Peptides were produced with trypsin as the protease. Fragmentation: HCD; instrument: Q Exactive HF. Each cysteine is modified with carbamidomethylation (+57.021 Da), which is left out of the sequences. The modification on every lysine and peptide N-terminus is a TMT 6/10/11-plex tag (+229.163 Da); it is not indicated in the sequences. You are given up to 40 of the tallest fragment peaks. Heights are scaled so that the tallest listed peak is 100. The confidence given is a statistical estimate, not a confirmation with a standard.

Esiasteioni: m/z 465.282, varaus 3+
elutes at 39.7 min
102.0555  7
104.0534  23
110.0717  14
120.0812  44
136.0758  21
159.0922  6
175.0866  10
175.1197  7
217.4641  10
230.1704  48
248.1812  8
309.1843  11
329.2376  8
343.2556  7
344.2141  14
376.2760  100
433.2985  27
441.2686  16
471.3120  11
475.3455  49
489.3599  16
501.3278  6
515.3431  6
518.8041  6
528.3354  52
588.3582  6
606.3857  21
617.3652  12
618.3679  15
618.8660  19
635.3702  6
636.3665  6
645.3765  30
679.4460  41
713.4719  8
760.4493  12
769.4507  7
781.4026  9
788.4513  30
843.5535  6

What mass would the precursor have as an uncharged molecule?
1392.824 Da; that is (m/z − 1.00728) times 3.

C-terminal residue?
That is lysine (K).

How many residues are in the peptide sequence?
Peptide length = 8 residues.

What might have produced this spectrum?
- LQGPYMVK, 0.99

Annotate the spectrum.
| m/z | ion |
|---|---|
| 376.2760 | y1 |
| 475.3455 | y2 |
| 606.3857 | y3 |
| 769.4507 | y4 |
| 343.2556 | b1 |
| 471.3120 | b2 |
| 528.3354 | b3 |
| 788.4513 | b5 |
| 104.0534 | immonium M |
| 136.0758 | immonium Y |
| 230.1704 | cleaved tag |

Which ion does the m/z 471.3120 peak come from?
Peak at m/z 471.3120, assigned b2: the first 2 residues (LQ), charge 1+.